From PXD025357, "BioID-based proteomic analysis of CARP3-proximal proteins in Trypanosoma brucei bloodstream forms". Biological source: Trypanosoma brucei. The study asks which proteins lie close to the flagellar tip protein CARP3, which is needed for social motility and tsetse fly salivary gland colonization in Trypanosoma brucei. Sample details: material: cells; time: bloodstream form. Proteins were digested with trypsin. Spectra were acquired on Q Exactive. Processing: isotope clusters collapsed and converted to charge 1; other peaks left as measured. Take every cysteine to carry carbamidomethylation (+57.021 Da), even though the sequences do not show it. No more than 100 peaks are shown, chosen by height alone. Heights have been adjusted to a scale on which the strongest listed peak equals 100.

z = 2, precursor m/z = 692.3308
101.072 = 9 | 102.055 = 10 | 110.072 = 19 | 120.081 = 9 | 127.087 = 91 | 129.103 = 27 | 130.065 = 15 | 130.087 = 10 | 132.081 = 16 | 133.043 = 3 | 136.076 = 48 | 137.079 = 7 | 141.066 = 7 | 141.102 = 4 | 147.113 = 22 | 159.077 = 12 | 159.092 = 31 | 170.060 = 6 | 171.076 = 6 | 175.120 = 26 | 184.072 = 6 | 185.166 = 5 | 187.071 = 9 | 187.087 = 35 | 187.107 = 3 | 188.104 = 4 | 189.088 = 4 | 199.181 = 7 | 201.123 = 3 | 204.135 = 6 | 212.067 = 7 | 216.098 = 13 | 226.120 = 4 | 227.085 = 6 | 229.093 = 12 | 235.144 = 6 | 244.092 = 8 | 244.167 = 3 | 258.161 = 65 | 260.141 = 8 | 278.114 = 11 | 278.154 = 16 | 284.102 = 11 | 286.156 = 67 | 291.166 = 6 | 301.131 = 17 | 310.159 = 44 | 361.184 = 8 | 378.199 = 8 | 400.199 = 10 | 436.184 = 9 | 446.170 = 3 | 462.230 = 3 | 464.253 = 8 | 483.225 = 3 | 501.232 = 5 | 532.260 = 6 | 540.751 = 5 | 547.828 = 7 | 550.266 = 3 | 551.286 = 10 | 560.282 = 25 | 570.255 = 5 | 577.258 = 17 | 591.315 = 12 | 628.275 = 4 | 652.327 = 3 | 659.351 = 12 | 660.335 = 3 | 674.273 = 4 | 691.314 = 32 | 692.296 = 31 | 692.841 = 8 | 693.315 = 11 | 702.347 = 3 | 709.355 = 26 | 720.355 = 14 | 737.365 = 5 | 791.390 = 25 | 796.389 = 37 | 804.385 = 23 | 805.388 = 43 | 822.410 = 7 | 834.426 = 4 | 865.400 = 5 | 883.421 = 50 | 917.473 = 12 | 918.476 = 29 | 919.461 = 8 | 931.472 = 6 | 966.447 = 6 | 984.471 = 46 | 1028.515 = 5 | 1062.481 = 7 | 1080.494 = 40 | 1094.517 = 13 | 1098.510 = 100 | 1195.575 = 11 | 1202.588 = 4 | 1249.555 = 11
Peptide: VWNTSSGTSSVMK [very strong, 99%]
Share of listed intensity explained: 37%
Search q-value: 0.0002
Protein: Uncharacterized protein (Tb07.26A24.470, Q57X86)
Taxon: Trypanosoma brucei
Measured neutral mass: 1382.647 Da
Residues the ladder does not order: V1-W2, G7-T8, S10-V11
Fragment annotation:
| m/z | ion |
|---|---|
| 1098.51 | y11 |
| 286.16 | b2 |
| 258.16 | a2 |
| 883.42 | y9 |
| 984.47 | y10 |
| 1080.49 | y11-H2O |
| 796.39 | y8 |
| 159.09 | W immonium |
| 129.10 | y1-H2O |
| 709.36 | y7 |
| 147.11 | y1 |
| 278.15 | y2 |
| 130.09 | y1-NH3 |
| 400.20 | b3 |
| 551.29 | y5 |
| 464.25 | y4 |
| 540.75 | y11-H2O^2+ |